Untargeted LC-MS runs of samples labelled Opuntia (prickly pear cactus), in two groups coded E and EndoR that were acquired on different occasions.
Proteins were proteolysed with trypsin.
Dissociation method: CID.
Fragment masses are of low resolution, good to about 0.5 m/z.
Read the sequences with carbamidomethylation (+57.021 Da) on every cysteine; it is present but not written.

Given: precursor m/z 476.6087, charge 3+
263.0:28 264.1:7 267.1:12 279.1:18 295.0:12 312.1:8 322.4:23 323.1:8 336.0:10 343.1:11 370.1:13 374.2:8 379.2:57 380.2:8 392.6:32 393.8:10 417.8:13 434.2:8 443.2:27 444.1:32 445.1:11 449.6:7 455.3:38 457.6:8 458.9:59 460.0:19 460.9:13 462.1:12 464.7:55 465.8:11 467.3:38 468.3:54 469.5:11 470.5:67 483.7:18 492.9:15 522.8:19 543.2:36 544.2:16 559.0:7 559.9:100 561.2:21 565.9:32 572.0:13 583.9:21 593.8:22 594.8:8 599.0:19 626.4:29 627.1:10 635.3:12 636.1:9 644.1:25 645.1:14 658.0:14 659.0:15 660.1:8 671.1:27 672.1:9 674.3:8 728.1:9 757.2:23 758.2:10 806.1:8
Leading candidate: ASLENGVLTVTVPK, secure, 99%
Mods: none; Chemical formula: C63H110N16O21; Error: +0.8 ppm; Backbone bonds with an ion: 7 of 13; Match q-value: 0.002; Precursor neutral mass: 1426.804 Da; Residues whose order the peaks leave open: A1-S2, L3-N5, G6-V7, V12-K14
Annotation: 336.0 b7++, 343.1 y3, 379.2 y7++, 392.6 b8++, 443.2 b9++, 444.1 y4, 445.1 y4 isotope, 457.6 y9++, 470.5 prec-H2O+++, 492.9 b10++, 543.2 y5, 544.2 y5 isotope, 635.3 y12++, 671.1 b7, 672.1 b7 isotope, 757.2 y7, 758.2 y7 isotope